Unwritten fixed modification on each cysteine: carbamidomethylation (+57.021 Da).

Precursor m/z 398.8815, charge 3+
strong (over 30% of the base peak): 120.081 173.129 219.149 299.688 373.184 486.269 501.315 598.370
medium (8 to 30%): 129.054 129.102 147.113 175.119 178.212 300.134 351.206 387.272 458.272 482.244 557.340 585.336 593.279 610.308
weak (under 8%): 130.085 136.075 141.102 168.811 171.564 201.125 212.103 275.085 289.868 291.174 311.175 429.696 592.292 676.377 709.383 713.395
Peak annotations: 147.113: y1; 351.206: y3; 482.244: y4; 610.308: y5; 373.184: b3; 486.269: b4; 585.336: b5; 713.395: b6; 129.102: y1-H2O; 130.085: y1-NH3; 593.279: y5-NH3; 458.272: a4; 557.340: a5; 120.081: imm F
First choice: RSELVQMGFK - 99%
PTMs: none
Molecular formula: C52H87N15O15S
Theoretical neutral mass: 1193.6227 Da
Mass error: -0.0 ppm
Matched intensity: 47%
Bond coverage: 6 of 9
Neutral mass: 1193.623 Da
Residues the ladder does not order: R1-E3, G8-F9

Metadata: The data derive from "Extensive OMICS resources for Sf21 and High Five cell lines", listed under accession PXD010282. Species in the dataset: Spodoptera frugiperda and Trichoplusia ni. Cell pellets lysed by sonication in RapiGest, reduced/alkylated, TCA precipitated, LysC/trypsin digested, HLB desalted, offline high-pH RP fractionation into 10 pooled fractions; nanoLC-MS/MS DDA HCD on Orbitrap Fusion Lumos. Recorded for this sample: strain: High Five; material: cells; extract: tryptic peptides, high pH reversed-phase prefractionated; method: MaxQuant Andromeda peak list, HCD FTMS. Proteolytic enzyme: trypsin. Where isotope peaks gave a fragment's charge, it was converted to its singly charged m/z.